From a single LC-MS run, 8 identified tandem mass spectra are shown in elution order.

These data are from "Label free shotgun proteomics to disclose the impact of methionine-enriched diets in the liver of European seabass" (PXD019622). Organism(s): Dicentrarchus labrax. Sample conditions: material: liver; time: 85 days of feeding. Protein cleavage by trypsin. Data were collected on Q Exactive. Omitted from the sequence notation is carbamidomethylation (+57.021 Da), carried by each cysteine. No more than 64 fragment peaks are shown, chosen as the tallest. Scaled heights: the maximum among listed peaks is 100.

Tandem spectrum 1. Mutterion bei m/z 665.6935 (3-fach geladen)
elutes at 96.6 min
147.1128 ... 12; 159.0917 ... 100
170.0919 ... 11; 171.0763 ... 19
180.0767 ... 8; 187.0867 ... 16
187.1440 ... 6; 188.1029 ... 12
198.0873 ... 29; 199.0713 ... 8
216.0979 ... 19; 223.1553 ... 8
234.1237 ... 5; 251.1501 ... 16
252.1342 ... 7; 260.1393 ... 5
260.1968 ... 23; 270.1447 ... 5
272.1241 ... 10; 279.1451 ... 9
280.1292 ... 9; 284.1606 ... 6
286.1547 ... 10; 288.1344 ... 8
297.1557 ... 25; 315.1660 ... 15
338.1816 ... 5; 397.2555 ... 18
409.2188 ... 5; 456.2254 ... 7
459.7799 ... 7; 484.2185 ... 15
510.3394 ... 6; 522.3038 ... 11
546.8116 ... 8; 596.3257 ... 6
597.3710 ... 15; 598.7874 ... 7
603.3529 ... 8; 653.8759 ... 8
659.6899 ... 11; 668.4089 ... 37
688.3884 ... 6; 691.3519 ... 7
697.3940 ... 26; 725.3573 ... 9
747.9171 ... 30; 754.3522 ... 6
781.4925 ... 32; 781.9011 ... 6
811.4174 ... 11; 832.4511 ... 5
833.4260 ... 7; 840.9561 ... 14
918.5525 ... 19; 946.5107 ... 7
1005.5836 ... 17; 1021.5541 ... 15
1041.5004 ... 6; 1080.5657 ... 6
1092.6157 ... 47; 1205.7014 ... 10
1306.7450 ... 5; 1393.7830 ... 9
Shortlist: {"QSVWTSTISSHLASLHLK": 0.99}
Assigned peaks:
- 147.11: y1+
- 260.20: y2+
- 397.26: y3+
- 510.34: y4+
- 597.37: y5+
- 668.41: y6+
- 781.49: y7+
- 918.55: y8+
- 459.78: y8++
- 1005.58: y9+
- 1092.62: y10+
- 546.81: y10++
- 1205.70: y11+
- 603.35: y11++
- 1306.75: y12+
- 653.88: y12++
- 1393.78: y13+
- 697.39: y13++
- 747.92: y14++
- 840.96: y15++
- 216.10: b2+
- 315.17: b3+
- 688.39: y13-H2O++
- 832.45: y15-NH3++
- 198.09: b2-H2O+
- 199.07: b2-NH3+
- 297.16: b3-H2O+
- 484.22: b4-NH3+
- 598.79: b11-H2O++
- 188.10: a2+
- 659.69: precursor-H2O+++
- 223.16: internal-HL-CO
- 251.15: internal-HL
- 260.14: internal-WT-CO
- 286.15: internal-VW
- 288.13: internal-WT
- 338.18: internal-SHL
- 409.22: internal-SHLA
- 159.09: Imm-W

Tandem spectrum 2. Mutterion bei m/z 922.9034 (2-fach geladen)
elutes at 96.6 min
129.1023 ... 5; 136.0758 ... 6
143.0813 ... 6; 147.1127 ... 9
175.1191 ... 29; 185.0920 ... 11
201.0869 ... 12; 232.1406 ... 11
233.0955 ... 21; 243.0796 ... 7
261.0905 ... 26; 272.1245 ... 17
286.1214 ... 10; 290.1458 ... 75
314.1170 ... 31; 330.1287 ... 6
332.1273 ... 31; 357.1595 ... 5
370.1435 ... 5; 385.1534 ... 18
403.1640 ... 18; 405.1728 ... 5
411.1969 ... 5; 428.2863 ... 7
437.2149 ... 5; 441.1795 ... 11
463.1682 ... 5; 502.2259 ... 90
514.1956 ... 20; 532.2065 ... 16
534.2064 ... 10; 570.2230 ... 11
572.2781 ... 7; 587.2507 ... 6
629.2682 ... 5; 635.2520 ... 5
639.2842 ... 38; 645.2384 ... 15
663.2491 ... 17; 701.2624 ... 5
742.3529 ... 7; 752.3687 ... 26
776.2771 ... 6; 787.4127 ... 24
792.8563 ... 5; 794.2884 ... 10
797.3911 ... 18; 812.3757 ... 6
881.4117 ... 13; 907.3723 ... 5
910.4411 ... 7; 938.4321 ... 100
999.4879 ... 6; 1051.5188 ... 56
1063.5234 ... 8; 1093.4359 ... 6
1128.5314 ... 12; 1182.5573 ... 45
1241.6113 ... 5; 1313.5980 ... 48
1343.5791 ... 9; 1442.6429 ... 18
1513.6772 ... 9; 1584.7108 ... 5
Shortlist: {"EMAAEMMIGELHPDDR": 0.99}
Assigned peaks:
- 175.12: y1+
- 290.15: y2+
- 405.17: y3+
- 502.23: y4+
- 639.28: y5+
- 752.37: y6+
- 881.41: y7+
- 938.43: y8+
- 1051.52: y9+
- 1182.56: y10+
- 1313.60: y11+
- 1442.64: y12+
- 1513.68: y13+
- 1584.71: y14+
- 792.86: y14++
- 261.09: b2+
- 332.13: b3+
- 403.16: b4+
- 532.21: b5+
- 663.25: b6+
- 794.29: b7+
- 907.37: b8+
- 1093.44: b10+
- 1343.58: b12+
- 243.08: b2-H2O+
- 314.12: b3-H2O+
- 385.15: b4-H2O+
- 514.20: b5-H2O+
- 645.24: b6-H2O+
- 776.28: b7-H2O+
- 233.10: a2+
- 635.25: a6+
- 143.08: internal-AA
- 201.09: internal-AE
- 272.12: internal-AAE
- 437.21: internal-GELH
- 463.17: internal-AEMM

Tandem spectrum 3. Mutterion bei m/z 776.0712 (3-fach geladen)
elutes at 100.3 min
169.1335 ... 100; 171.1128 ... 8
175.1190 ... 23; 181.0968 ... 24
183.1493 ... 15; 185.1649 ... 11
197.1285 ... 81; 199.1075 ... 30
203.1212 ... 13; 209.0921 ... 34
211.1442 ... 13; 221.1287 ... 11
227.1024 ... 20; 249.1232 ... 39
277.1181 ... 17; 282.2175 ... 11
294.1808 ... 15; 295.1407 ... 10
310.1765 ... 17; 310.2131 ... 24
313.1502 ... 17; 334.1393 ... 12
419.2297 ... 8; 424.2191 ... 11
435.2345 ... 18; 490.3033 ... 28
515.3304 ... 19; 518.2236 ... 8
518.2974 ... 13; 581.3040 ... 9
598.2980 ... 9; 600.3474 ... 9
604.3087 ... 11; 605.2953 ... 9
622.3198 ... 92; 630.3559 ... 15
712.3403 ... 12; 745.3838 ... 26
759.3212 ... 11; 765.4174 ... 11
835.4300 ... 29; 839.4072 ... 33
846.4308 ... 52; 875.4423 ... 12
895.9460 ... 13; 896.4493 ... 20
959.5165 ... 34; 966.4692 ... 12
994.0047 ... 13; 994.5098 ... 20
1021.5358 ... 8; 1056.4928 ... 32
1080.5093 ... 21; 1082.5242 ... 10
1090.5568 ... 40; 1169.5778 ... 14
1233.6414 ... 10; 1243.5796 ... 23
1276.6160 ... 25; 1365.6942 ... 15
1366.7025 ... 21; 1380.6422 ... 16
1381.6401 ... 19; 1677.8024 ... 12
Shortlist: {"EPIPVLPTVHYNMGGVPTNYK": 0.99}
Assigned peaks:
- 310.18: y2+
- 424.22: y3+
- 622.32: y5+
- 835.43: y8+
- 966.47: y9+
- 1080.51: y10+
- 1243.58: y11+
- 1380.64: y12+
- 1677.80: y15+
- 839.41: y15++
- 895.95: y16++
- 994.00: y18++
- 227.10: b2+
- 1090.56: b20++
- 604.31: y5-H2O+
- 605.30: y5-NH3+
- 209.09: b2-H2O+
- 419.23: b4-H2O+
- 518.30: b5-H2O+
- 199.11: a2+
- 295.14: internal-PTN-H2O
- 310.21: internal-IPV
- 313.15: internal-PTN
- 435.23: internal-PTVH
- 598.30: internal-PTVHY
- 712.34: internal-PTVHYN
- 896.45: y16++ iso1
- 994.51: y18++ iso1
- 1381.64: y12+ iso1

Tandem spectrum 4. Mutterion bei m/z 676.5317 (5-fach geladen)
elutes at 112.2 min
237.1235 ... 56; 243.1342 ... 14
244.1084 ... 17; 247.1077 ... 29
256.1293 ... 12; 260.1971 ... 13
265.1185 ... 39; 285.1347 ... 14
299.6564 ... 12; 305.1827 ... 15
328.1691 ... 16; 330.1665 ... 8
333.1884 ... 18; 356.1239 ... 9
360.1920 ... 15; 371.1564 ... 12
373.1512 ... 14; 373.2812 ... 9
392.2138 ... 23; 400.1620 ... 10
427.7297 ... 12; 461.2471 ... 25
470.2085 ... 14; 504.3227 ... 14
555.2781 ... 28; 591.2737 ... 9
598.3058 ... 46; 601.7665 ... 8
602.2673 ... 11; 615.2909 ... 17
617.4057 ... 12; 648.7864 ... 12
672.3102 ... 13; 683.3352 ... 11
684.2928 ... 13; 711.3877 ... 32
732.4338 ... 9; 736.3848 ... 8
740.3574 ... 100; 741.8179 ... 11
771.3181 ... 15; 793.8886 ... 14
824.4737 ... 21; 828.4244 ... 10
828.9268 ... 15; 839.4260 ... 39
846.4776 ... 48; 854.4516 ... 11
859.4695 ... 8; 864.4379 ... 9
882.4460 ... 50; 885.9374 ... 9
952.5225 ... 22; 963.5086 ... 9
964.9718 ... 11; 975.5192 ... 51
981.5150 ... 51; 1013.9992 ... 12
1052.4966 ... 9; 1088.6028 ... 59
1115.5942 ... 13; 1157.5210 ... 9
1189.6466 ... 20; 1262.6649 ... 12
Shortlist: {"FHDFHSPALEDADFDNKPMVLLVGQYSTGK": 0.90}
Assigned peaks:
- 305.18: y3+
- 392.21: y4+
- 555.28: y5+
- 683.34: y6+
- 740.36: y7+
- 839.43: y8+
- 285.13: b2+
- 400.16: b3+
- 684.29: b5+
- 771.32: b6+
- 470.21: b8++
- 1052.50: b9+
- 591.27: b10++
- 648.79: b11++
- 741.82: b13++
- 1157.52: b20++
- 256.13: internal-SPA
- 328.17: internal-PMV

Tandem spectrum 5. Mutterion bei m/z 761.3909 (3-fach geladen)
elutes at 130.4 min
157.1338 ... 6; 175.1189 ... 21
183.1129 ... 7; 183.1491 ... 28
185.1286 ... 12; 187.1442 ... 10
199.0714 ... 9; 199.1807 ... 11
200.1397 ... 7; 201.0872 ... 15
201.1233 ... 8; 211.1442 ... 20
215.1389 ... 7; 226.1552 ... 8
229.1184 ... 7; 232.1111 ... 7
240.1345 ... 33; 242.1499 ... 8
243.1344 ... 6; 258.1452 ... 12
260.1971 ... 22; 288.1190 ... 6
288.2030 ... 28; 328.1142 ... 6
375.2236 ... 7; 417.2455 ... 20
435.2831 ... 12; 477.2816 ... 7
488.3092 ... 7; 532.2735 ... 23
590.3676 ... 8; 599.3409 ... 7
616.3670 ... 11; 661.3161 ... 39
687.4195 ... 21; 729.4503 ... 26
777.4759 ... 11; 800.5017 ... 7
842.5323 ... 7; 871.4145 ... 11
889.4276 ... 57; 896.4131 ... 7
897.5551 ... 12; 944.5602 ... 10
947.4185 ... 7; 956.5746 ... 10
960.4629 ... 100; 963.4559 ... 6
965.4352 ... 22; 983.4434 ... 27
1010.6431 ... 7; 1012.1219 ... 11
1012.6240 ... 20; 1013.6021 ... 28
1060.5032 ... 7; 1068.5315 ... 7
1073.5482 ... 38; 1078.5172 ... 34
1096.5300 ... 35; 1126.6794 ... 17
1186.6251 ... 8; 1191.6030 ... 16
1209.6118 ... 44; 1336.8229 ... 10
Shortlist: {"ESAVVSHADSLLLAEVEDEIR": 0.99}
Assigned peaks:
- 175.12: y1+
- 288.20: y2+
- 417.25: y3+
- 532.27: y4+
- 661.32: y5+
- 889.43: y7+
- 960.46: y8+
- 1073.55: y9+
- 1186.63: y10+
- 288.12: b3+
- 896.41: b9+
- 983.44: b10+
- 1096.53: b11+
- 1209.61: b12+
- 871.41: y7-H2O+
- 199.07: b2-H2O+
- 965.44: b10-H2O+
- 1078.52: b11-H2O+
- 1191.60: b12-H2O+
- 1068.53: a11+
- 157.13: internal-LA-CO
- 183.11: internal-SL-H2O
- 185.13: internal-LA
- 201.09: internal-AE
- 201.12: internal-SL
- 215.14: internal-EI-CO
- 229.12: internal-EV
- 240.13: internal-SAV-H2O
- 243.13: internal-EI
- 258.15: internal-SAV

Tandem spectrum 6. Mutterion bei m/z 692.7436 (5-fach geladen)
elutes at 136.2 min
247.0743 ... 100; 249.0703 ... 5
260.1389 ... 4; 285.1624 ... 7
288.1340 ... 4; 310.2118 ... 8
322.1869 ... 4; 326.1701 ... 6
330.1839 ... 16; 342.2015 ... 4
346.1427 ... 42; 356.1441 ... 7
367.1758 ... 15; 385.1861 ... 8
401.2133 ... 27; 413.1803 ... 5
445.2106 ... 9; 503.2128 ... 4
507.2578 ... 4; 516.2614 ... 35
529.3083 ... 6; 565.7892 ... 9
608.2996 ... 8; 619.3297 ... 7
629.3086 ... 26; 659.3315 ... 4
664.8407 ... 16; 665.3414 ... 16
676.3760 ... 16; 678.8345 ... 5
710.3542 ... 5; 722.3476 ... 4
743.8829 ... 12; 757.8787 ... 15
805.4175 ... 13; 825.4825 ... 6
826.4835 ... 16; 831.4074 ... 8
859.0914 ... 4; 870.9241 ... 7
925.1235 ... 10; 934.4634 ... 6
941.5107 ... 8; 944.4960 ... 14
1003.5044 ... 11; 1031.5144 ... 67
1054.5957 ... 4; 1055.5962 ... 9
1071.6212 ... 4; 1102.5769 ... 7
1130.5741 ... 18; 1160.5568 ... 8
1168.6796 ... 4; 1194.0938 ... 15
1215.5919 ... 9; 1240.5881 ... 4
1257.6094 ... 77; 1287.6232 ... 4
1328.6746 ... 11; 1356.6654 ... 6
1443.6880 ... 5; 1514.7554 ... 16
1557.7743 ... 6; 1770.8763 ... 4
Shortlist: {"DMVVMIPTWPLHRDPDLWPEPEEFKPER": 0.90}
Assigned peaks:
- 401.21: y3+
- 529.31: y4+
- 676.38: y5+
- 805.42: y6+
- 934.46: y7+
- 1031.51: y8+
- 516.26: y8++
- 1160.56: y9+
- 1257.61: y10+
- 629.31: y10++
- 1443.69: y11+
- 722.35: y11++
- 1194.09: y19++
- 1557.77: y25++
- 247.07: b2+
- 346.14: b3+
- 445.21: b4+
- 507.26: y8-H2O++
- 1240.59: y10-NH3+
- 1770.88: b15-H2O+
- 260.14: internal-TW-CO
- 288.13: internal-TW
- 326.17: internal-PDL
- 330.18: internal-MVV
- 356.14: internal-EPE
- 367.18: internal-PTW-H2O
- 385.19: internal-PTW
- 413.18: internal-WPE
- 503.21: internal-PEEF
- 619.33: internal-PLHRD

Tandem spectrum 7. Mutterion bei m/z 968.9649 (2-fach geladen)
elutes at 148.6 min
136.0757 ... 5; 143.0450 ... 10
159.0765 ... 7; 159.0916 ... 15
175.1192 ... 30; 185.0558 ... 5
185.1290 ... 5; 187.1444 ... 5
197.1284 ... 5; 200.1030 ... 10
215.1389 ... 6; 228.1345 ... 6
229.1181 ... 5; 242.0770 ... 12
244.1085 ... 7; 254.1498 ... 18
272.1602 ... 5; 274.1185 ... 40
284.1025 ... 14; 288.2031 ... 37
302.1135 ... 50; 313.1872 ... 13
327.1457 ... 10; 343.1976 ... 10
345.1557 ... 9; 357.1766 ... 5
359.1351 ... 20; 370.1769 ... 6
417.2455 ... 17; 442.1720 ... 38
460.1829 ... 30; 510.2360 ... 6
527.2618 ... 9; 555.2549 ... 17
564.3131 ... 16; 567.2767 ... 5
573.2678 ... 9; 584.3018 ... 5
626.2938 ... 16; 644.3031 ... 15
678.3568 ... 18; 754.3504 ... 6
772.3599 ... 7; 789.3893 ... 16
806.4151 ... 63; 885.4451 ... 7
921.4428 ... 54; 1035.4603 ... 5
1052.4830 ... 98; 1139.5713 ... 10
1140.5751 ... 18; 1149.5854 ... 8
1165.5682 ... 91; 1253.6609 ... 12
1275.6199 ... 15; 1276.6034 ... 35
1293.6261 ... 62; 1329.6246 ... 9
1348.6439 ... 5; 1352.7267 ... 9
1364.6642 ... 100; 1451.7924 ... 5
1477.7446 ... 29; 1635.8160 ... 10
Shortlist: {"DWGTLAQLMDQNFELR": 0.99}
Assigned peaks:
- 175.12: y1+
- 288.20: y2+
- 417.25: y3+
- 564.31: y4+
- 678.36: y5+
- 806.42: y6+
- 921.44: y7+
- 1052.48: y8+
- 1165.57: y9+
- 1293.63: y10+
- 1364.66: y11+
- 1477.74: y12+
- 1635.82: y14+
- 302.11: b2+
- 359.14: b3+
- 460.18: b4+
- 573.27: b5+
- 644.30: b6+
- 772.36: b7+
- 885.45: b8+
- 789.39: y6-NH3+
- 1035.46: y8-NH3+
- 1275.62: y10-H2O+
- 1276.60: y10-NH3+
- 284.10: b2-H2O+
- 442.17: b4-H2O+
- 555.25: b5-H2O+
- 626.29: b6-H2O+
- 754.35: b7-H2O+
- 274.12: a2+
- 159.08: internal-GT
- 185.13: internal-LA
- 187.14: internal-TL-CO
- 197.13: internal-TL-H2O
- 200.10: internal-AQ
- 215.14: internal-TL
- 244.11: internal-WG
- 254.15: internal-GTL-H2O
- 272.16: internal-GTL
- 313.19: internal-LAQ
- 327.15: internal-WGT-H2O
- 343.20: internal-GTLA
- 345.16: internal-WGT
- 159.09: Imm-W

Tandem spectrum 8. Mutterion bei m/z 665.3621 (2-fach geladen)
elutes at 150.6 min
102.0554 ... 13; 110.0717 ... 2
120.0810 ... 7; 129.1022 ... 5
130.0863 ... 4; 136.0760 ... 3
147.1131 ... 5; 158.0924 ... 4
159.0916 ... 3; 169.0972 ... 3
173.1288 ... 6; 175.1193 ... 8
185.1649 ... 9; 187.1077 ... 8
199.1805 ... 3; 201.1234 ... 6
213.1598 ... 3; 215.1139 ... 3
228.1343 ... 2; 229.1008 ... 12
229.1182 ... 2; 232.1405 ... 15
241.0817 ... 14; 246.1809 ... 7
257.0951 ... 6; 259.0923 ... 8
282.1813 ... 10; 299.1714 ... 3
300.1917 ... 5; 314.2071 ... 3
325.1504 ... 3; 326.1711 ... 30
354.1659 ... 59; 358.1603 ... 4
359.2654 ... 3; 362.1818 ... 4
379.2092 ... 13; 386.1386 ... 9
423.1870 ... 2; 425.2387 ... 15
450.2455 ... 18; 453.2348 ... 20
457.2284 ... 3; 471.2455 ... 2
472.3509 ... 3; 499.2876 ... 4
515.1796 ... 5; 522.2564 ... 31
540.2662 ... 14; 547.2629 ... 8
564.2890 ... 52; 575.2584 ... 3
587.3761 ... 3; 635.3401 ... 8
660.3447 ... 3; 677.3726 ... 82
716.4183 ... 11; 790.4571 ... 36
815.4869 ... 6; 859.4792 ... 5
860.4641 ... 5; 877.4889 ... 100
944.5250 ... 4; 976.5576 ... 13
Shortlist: {"(pyro)-QEIVSLLNAFGR": 0.99}
Assigned peaks:
- 175.12: y1+
- 232.14: y2+
- 379.21: y3+
- 450.25: y4+
- 564.29: y5+
- 677.37: y6+
- 790.46: y7+
- 877.49: y8+
- 976.56: y9+
- 241.08: b2+
- 354.17: b3+
- 453.23: b4+
- 540.27: b5+
- 158.09: y1-NH3+
- 215.11: y2-NH3+
- 362.18: y3-NH3+
- 547.26: y5-NH3+
- 660.34: y6-NH3+
- 859.48: y8-H2O+
- 860.46: y8-NH3+
- 522.26: b5-H2O+
- 635.34: b6-H2O+
- 326.17: a3+
- 425.24: a4+
- 169.10: internal-VS-H2O
- 173.13: internal-SL-CO
- 185.16: internal-IV-CO
- 187.11: internal-VS
- 201.12: internal-SL
- 213.16: internal-IV
- 228.13: internal-LN
- 282.18: internal-IVS-H2O
- 299.17: internal-LNA
- 300.19: internal-IVS
- 314.21: internal-SLL
- 102.06: Imm-E
- 120.08: Imm-F